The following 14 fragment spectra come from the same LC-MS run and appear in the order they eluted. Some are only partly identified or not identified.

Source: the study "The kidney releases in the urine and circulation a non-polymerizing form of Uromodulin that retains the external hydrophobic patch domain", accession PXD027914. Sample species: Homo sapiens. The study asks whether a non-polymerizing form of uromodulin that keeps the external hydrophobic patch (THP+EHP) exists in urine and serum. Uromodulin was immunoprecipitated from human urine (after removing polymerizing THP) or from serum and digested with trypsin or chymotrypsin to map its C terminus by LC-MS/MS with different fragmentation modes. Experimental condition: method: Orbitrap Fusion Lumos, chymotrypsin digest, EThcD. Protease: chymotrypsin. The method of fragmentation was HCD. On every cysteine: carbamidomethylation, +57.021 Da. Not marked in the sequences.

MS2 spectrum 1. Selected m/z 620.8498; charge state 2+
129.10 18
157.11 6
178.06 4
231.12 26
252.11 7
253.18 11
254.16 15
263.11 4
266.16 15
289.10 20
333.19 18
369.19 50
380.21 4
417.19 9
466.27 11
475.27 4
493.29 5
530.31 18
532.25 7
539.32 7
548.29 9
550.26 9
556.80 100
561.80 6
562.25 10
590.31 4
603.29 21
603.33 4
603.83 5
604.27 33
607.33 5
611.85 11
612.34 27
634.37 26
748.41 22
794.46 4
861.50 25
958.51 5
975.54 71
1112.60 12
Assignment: KHNLNPARKY, probability 99%
Specificity: one end was not made by the enzyme
Residues whose order the peaks leave open: P6-R8
Peak assignments: 634.37 y5 | 748.41 y6 | 861.50 y7 | 975.54 y8 | 1112.60 y9 | 556.80 y9(2+) | 266.16 b2 | 380.21 b3 | 493.29 b4 | 607.33 b5 | 466.27 b8(2+) | 530.31 b9(2+) | 958.51 y8-17 | 548.29 y9-17(2+) | 590.31 b5-17 | 611.85 precursor-18(2+) | 612.34 precursor-17(2+) | 252.11 internal HN

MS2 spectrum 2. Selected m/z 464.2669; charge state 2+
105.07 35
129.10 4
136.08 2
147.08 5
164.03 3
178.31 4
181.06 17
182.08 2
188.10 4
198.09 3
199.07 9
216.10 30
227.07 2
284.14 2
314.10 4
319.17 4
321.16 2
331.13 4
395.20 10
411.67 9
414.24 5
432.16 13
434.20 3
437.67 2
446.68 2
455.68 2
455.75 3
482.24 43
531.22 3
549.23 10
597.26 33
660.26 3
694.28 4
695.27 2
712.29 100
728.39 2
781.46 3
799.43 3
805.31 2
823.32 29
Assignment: KAGKEPGLQ, probability 75%
Peak assignments: 147.08 y1 | 414.24 y4 | 728.39 y7 | 799.43 y8 | 781.46 b8 | 455.75 precursor-17(2+)

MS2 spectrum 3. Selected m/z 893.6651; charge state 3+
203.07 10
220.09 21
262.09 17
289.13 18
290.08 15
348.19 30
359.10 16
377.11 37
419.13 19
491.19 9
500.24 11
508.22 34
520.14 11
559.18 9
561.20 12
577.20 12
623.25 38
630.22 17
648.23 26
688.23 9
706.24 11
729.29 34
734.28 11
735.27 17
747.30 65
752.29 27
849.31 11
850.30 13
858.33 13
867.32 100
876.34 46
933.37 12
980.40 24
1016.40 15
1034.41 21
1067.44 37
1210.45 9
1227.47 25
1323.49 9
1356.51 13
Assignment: CTDPSSVEGTCEECSIDEDCKSN, probability 99%
Protein match: Uromodulin (UMOD, P07911)
Residues: 287-309
Specificity: one end was not made by the enzyme
Residues whose order the peaks leave open: C1-T2, P4-S5, C11-E12, S22-N23
Peak assignments: 220.09 y2 | 348.19 y3 | 508.22 y4 | 623.25 y5 | 752.29 y6 | 867.32 y7 | 980.40 y8 | 1067.44 y9 | 1227.47 y10 | 1356.51 y11 | 262.09 b2 | 377.11 b3 | 561.20 b5 | 648.23 b6 | 747.30 b7 | 876.34 b8 | 933.37 b9 | 1034.41 b10 | 1323.49 b12 | 203.07 y2-17 | 491.19 y4-17 | 734.28 y6-18 | 735.27 y6-17 | 849.31 y7-18 | 850.30 y7-17 | 1210.45 y10-17 | 359.10 b3-18 | 630.22 b6-18 | 729.29 b7-18 | 858.33 b8-18 | 1016.40 b10-18 | 289.13 internal CK | 290.08 internal CE | 419.13 internal CEE | 500.24 internal PSSVE | 520.14 internal DEDC

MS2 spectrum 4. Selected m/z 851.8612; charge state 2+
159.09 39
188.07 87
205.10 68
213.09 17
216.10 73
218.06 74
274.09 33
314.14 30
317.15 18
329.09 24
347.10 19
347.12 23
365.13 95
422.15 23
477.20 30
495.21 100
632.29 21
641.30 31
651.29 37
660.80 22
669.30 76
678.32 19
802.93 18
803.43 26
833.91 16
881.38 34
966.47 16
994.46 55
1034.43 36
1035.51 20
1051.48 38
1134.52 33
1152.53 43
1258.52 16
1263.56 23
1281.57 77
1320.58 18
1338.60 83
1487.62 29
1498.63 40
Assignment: SQTQSHPDLGTEGCW, probability 99%
Protein match: N-acetylmuramoyl-L-alanine amidase (PGLYRP2, Q96PD5)
Residues: 235-249
Specificity: one end was not made by the enzyme
Residues whose order the peaks leave open: S1-Q2, S5-H6, P7-D8
Peak assignments: 205.10 y1 | 365.13 y2 | 422.15 y3 | 1034.43 y9 | 1258.52 y11 | 1487.62 y13 | 216.10 b2 | 317.15 b3 | 669.30 b6 | 881.38 b8 | 994.46 b9 | 1051.48 b10 | 1152.53 b11 | 1281.57 b12 | 1338.60 b13 | 1498.63 b14 | 347.12 y2-18 | 651.29 b6-18 | 1134.52 b11-18 | 1263.56 b12-18 | 632.29 b12-18(2+) | 1320.58 b13-18 | 660.80 b13-18(2+) | 641.30 a6 | 966.47 a9 | 213.09 internal PD | 218.06 internal GC | 329.09 internal EGC-18 | 347.10 internal EGC | 159.09 W immonium

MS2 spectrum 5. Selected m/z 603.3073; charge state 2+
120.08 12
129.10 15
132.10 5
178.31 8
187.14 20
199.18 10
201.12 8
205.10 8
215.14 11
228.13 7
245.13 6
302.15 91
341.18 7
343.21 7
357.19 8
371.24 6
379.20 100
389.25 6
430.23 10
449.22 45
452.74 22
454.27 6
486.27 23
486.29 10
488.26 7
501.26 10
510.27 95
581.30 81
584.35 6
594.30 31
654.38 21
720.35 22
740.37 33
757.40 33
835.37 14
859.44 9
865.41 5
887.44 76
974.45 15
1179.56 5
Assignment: TLRDRDFPW, probability 99%
Protein match: Probable serine carboxypeptidase CPVL (CPVL, Q9H3G5)
Residues: 134-142
Specificity: one end was not made by the enzyme
Residues whose order the peaks leave open: T1-L2, R5-D6
Peak assignments: 205.10 y1 | 302.15 y2 | 449.22 y3 | 720.35 y5 | 835.37 y6 | 215.14 b2 | 371.24 b3 | 486.27 b4 | 757.40 b6 | 379.20 b6(2+) | 452.74 b7(2+) | 501.26 b8(2+) | 974.45 y7-17 | 740.37 b6-17 | 887.44 b7-17 | 187.14 a2 | 594.30 precursor-18(2+) | 245.13 internal FP | 120.08 F immonium

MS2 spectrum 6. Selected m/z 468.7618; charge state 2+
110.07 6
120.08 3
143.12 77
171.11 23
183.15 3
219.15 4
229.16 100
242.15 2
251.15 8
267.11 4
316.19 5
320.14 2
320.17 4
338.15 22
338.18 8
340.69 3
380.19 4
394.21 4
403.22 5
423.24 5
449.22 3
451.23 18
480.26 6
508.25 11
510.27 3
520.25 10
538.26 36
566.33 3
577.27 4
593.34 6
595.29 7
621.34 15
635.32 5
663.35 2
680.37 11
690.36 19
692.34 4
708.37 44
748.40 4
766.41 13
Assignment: GLAEHLSPL, probability 99%
Protein match: Lysosomal alpha-glucosidase (GAA, P10253)
Residues: 259-267
Specificity: one end was not made by the enzyme
Residues whose order the peaks leave open: G1-L2
Peak assignments: 229.16 y2 | 316.19 y3 | 566.33 y5 | 766.41 y7 | 171.11 b2 | 242.15 b3 | 508.25 b5 | 621.34 b6 | 708.37 b7 | 403.22 b8(2+) | 748.40 y7-18 | 690.36 b7-18 | 394.21 b8-18(2+) | 143.12 a2 | 480.26 a5 | 593.34 a6 | 680.37 a7 | 251.15 internal HL | 267.11 internal EH | 320.14 internal AEH-18 | 320.17 internal HLS-18 | 338.15 internal AEH | 338.18 internal HLS | 380.19 internal EHL | 451.23 internal LAEH | 110.07 H immonium

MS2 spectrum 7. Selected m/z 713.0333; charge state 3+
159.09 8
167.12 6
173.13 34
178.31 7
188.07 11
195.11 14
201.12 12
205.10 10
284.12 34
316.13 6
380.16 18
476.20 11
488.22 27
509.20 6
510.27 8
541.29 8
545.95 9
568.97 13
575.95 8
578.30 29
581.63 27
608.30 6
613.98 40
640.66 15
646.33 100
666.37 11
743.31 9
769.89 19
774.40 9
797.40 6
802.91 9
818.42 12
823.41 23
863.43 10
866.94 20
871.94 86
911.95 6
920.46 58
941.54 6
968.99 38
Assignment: SLPPPPAAPREPAIHSEGQW, probability 90%
Protein match: Lysosomal alpha-glucosidase (GAA, P10253)
Residues: 785-804
Specificity: one end was not made by the enzyme
Residues whose order the peaks leave open: S1-L2, P6-I14, H15-Q19
Peak assignments: 205.10 y1 | 743.31 y6 | 823.41 y15(2+) | 871.94 y16(2+) | 920.46 y17(2+) | 613.98 y17(3+) | 968.99 y18(2+) | 646.33 y18(3+) | 201.12 b2 | 316.13 y2-17 | 863.43 y16-17(2+) | 911.95 y17-17(2+) | 173.13 a2 | 159.09 W immonium

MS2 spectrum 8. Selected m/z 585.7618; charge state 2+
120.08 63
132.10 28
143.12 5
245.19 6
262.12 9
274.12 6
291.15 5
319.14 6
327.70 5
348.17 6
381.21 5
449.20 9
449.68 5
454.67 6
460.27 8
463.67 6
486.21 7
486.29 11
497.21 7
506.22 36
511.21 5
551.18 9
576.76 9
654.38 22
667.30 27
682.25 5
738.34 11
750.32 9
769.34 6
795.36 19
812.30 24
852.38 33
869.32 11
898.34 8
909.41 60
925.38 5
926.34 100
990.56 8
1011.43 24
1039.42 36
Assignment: GGFGGGAGGGDGGIL and a sodium ion in place of a proton (+21.982 Da), position not fixed by the fragments, probability 90%
Protein match: Keratin, type I cytoskeletal 9 (KRT9, P35527)
Residues: 135-149
Peak assignments: 132.10 y1 | 245.19 y2 | 667.30 y8 | 738.34 y9 | 795.36 y10 | 852.38 y11 | 909.41 y12 | 262.12 b3 | 319.14 b4 | 812.30 b11 | 869.32 b12 | 926.34 b13 | 1039.42 b14 | 486.21 b7-18 | 291.15 a4 | 898.34 a13 | 1011.43 a14 | 576.76 precursor-18(2+) | 120.08 F immonium

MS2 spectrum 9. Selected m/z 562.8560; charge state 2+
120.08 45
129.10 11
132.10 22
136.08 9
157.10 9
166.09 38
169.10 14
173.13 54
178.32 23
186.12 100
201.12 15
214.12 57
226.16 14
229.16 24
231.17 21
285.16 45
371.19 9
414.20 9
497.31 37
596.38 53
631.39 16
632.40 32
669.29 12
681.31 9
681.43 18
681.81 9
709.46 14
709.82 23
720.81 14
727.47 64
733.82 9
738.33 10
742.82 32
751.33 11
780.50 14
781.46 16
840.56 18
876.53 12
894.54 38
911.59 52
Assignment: NVALPKGTIVL, probability 99%
Protein match: Prostaglandin reductase 1 (PTGR1, Q14914)
Residues: 76-86
Specificity: one end was not made by the enzyme
Residues whose order the peaks leave open: N1-V2, P5-T8
Peak assignments: 132.10 y1 | 231.17 y2 | 727.47 y7 | 840.56 y8 | 911.59 y9 | 214.12 b2 | 285.16 b3 | 781.46 b8 | 894.54 b9 | 497.31 b10(2+) | 709.46 y7-18 | 876.53 b9-18 | 186.12 a2 | 226.16 internal PK | 596.38 internal PKGTIV

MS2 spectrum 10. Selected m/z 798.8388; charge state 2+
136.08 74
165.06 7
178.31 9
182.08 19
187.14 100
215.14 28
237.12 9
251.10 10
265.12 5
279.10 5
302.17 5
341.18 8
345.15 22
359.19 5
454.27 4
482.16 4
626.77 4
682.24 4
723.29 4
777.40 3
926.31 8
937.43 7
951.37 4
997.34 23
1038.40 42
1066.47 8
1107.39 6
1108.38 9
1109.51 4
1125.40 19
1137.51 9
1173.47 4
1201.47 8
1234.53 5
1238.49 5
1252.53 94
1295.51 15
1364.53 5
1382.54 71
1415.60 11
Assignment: TISGLQAEDEADYY + a sodium ion in place of a proton (+21.982 Da) (site open), probability 90%
Peak assignments: 182.08 y1 | 345.15 y2 | 926.31 y7 | 997.34 y8 | 1125.40 y9 | 1238.49 y10 | 1295.51 y11 | 1382.54 y12 | 215.14 b2 | 302.17 b3 | 359.19 b4 | 937.43 b9 | 1066.47 b10 | 1137.51 b11 | 1252.53 b12 | 1415.60 b13 | 1107.39 y9-18 | 1108.38 y9-17 | 1364.53 y12-18 | 341.18 b4-18 | 454.27 b5-18 | 1234.53 b12-18 | 187.14 a2 | 1109.51 a11 | 251.10 internal DY-28 | 279.10 internal DY | 136.08 Y immonium

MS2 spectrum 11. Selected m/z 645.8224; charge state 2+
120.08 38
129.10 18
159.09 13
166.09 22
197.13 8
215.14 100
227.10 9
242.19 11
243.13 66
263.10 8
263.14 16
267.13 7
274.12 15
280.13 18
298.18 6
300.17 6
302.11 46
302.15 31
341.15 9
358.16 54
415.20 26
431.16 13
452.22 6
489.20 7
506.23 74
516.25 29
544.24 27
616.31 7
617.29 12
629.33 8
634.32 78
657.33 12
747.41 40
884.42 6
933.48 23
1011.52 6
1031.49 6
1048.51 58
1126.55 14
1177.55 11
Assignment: LEDWIKPENF, probability 99%
Protein match: Glutamyl aminopeptidase (ENPEP, Q07075)
Residues: 489-498
Specificity: one end was not made by the enzyme
Residues whose order the peaks leave open: P7-E8
Peak assignments: 166.09 y1 | 280.13 y2 | 506.23 y4 | 634.32 y5 | 747.41 y6 | 933.48 y7 | 1048.51 y8 | 1177.55 y9 | 243.13 b2 | 358.16 b3 | 544.24 b4 | 657.33 b5 | 1011.52 b8 | 263.10 y2-17 | 489.20 y4-17 | 616.31 y5-18 | 617.29 y5-17 | 1031.49 y8-17 | 516.25 y8-17(2+) | 215.14 a2 | 629.33 a5 | 227.10 internal PE | 242.19 internal IK | 274.12 internal DW-28 | 300.17 internal WI | 302.11 internal DW | 341.15 internal PEN | 415.20 internal DWI | 431.16 internal EDW | 120.08 F immonium | 159.09 W immonium

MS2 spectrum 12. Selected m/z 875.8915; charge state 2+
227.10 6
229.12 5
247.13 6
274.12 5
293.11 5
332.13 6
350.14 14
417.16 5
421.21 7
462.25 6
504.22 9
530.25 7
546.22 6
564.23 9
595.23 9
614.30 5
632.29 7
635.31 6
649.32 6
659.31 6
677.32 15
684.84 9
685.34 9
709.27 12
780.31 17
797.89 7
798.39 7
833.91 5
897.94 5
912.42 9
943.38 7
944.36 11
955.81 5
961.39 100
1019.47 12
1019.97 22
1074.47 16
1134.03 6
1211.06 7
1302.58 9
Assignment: FSDVDLIPMNDHNAY, probability 90%
Protein match: Beta-1,4-galactosyltransferase 1 (B4GALT1, P15291)
Residues: 246-260
Specificity: one end was not made by the enzyme
Residues whose order the peaks leave open: F1-D3, P8-D11, H12-Y15
Peak assignments: 504.22 y4 | 961.39 y8 | 1074.47 y9 | 1302.58 y11 | 350.14 b3 | 564.23 b5 | 677.32 b6 | 943.38 y8-18 | 944.36 y8-17 | 332.13 b3-18 | 546.22 b5-18 | 659.31 b6-18 | 649.32 a6 | 229.12 internal DL | 417.16 internal SDVD | 595.23 internal PMNDH | 709.27 internal PMNDHN

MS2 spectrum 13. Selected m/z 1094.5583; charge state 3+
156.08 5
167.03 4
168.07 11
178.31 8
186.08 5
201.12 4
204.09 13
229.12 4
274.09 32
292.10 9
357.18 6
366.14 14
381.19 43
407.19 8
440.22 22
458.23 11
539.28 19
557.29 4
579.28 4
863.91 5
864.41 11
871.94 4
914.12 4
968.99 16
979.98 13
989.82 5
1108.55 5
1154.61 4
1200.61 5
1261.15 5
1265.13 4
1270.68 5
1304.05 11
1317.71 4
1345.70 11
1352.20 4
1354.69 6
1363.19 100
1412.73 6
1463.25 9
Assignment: not identified

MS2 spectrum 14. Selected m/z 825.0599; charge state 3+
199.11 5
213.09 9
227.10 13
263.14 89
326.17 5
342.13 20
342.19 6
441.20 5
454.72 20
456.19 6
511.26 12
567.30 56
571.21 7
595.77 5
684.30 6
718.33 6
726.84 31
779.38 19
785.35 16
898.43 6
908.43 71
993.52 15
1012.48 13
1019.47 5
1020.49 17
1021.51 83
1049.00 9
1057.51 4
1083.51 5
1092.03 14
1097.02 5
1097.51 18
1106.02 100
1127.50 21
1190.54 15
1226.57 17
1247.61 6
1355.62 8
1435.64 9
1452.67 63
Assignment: NRAPQPDELPEVDNLTLDGNPF and a sodium ion in place of a proton (+21.982 Da), position not fixed by the fragments, probability 90%
Protein match: Monocyte differentiation antigen CD14 (CD14, P08571)
Residues: 310-331
Peak assignments: 263.14 y2 | 571.21 y5 | 684.30 y6 | 785.35 y7 | 898.43 y8 | 1012.48 y9 | 1127.50 y10 | 1226.57 y11 | 1355.62 y12 | 1452.67 y13 | 342.19 b3 | 567.30 b5 | 779.38 b7 | 908.43 b8 | 454.72 b8(2+) | 1021.51 b9 | 511.26 b9(2+) | 1247.61 b11 | 1020.49 b18(2+) | 1049.00 b19(2+) | 1106.02 b20(2+) | 1435.64 y13-17 | 1097.02 b20-18(2+) | 1097.51 b20-17(2+) | 993.52 a9 | 199.11 internal PE-28 | 213.09 internal PD | 227.10 internal PE | 326.17 internal PEV | 342.13 internal PDE | 441.20 internal PEVD